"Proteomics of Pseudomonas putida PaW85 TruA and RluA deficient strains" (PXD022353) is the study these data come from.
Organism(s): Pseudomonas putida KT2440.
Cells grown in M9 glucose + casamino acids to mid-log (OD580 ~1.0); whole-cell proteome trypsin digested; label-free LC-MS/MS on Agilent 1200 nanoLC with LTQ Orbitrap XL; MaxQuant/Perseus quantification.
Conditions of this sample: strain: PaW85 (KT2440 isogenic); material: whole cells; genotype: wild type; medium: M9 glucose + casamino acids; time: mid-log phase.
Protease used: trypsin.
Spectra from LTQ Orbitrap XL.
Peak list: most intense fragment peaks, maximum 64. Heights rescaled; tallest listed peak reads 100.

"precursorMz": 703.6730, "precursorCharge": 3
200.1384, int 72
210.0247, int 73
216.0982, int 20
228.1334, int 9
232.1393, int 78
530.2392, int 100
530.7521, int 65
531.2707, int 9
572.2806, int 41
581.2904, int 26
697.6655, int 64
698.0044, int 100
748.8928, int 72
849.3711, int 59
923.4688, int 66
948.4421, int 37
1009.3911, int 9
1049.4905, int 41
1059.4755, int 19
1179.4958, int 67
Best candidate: RHTLGTDAAHTVFEEPDGR
Reliability: 90%
Modified residues: none | Calculated monoisotopic mass: 2108.0035 Da | Precursor error: -3.0 ppm | Share of listed intensity explained: 50% | Bonds covered: 5 of 18 | From protein: Peptidase (PP_4583, Q88E83) | Species: Pseudomonas putida | Observed mass: 2107.997 Da
Marked peaks:
m/z 232.1393: y(2)
m/z 849.3711: y(7)
m/z 948.4421: y(8)
m/z 1049.4905: y(9)
m/z 923.4688: b(9)
m/z 581.2904: b(11)++
m/z 572.2806: b(11)-H2O++
m/z 697.6655: p-H2O+++
m/z 698.0044: p-NH3+++